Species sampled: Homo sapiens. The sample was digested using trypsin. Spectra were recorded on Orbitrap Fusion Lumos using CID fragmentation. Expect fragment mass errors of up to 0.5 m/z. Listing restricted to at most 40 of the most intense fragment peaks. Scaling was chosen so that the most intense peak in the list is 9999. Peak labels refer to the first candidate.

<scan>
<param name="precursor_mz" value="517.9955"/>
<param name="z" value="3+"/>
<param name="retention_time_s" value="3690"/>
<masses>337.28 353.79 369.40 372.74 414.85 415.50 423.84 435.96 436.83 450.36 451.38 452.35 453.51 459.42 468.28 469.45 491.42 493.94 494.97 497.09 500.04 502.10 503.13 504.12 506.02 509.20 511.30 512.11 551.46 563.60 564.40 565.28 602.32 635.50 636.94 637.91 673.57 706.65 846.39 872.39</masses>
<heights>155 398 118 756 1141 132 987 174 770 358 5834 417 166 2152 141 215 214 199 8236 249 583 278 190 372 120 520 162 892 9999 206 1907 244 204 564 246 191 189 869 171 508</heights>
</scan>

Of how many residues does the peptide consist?
A total of 9 residues.

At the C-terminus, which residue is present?
The residue is lysine (K).

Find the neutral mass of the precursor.
Computed: 1550.965 Da. Method: (m/z − 1.00728) × 3.

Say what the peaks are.
451.38 y1 +K(tmtpro), 564.40 y2 +L, 635.50 y3 +A, 706.65 y4 +A, 353.79 y4 2+, 423.84 b5 2+, 459.42 b6 2+ +A, 494.97 b7 2+ +A, 551.46 b8 2+ +L, 414.85 b5-H2O 2+, 450.36 b6-H2O 2+, 512.11 precursor-H2O 3+, 452.35 y1 iso1, 565.28 y2 iso1

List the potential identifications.
(tmtpro)-VNQTVAALK(tmtpro) (very strong)